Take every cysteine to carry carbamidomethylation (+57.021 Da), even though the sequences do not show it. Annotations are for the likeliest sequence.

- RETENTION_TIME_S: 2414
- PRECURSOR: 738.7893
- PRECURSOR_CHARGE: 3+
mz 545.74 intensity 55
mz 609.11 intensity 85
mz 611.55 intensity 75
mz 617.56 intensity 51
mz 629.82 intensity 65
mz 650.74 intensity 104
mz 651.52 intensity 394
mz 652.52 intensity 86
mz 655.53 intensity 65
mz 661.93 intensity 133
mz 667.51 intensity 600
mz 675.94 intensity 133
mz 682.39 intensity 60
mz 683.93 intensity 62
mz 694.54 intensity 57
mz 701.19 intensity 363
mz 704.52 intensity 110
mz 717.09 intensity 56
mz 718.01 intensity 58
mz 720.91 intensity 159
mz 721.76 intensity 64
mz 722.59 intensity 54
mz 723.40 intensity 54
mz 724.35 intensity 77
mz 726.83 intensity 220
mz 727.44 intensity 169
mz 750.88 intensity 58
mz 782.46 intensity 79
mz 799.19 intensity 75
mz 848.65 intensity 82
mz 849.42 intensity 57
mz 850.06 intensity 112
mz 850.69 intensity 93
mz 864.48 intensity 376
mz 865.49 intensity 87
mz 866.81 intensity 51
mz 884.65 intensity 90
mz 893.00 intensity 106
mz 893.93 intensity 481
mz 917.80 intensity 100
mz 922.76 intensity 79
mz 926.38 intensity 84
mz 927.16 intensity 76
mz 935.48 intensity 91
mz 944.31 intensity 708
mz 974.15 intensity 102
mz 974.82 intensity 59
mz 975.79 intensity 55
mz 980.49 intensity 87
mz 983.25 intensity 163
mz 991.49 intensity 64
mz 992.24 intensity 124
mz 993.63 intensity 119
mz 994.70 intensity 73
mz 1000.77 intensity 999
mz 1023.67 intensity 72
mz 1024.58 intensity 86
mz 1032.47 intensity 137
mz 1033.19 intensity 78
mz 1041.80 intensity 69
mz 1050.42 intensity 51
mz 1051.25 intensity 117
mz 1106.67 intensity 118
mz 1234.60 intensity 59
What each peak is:
m/z 609.11: y11-H2O^2+
m/z 611.55: b11^2+
m/z 617.56: b6
m/z 651.52: y6
m/z 652.52: y6 M+1
m/z 675.94: b12^2+
m/z 683.93: y12^2+
m/z 701.19: y19^3+
m/z 782.46: b14^2+
m/z 848.65: b8
m/z 850.06: y15^2+
m/z 864.48: y8
m/z 865.49: y8 M+1
m/z 884.65: y16-H2O^2+
m/z 893.93: y16^2+
m/z 917.80: b17-H2O^2+
m/z 944.31: y17^2+
m/z 974.15: b18-H2O^2+
m/z 983.25: b18^2+
m/z 993.63: y9
m/z 994.70: y9 M+1
m/z 1000.77: y18^2+
m/z 1032.47: b19^2+
m/z 1051.25: y19^2+
m/z 1106.67: y10
m/z 1234.60: y11
Suggested sequence: ITLTSTK[Label:2H(4)]VK[Label:2H(4)]QLENVSSNIVK[Label:2H(4)] 0.99
Modified residues: a SILAC label on K7, a SILAC label on K9 and a SILAC label on K20 | Chemical formula: C96H160[2H]12N26O32 | Precursor error: +3.5 ppm | Backbone bonds with an ion: 14 of 19 | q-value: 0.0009 | Species: Saccharomyces cerevisiae | Neutral mass: 2213.346 Da

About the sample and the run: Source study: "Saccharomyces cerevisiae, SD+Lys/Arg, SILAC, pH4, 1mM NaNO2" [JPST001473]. Sample organism: Saccharomyces cerevisiae. Sample details: material: whole cells; medium: SD medium pH 4.0 with arginine and lysine; time: 1 h; extract: SDS-PAGE gel slice, trypsin digest; silac mix: light untreated control and heavy 1 mM NaNO2. Cleaved with trypsin. Instrument used: LTQ Orbitrap. Fragmentation used: CID. The fragment scans are low resolution (about ±0.5 m/z).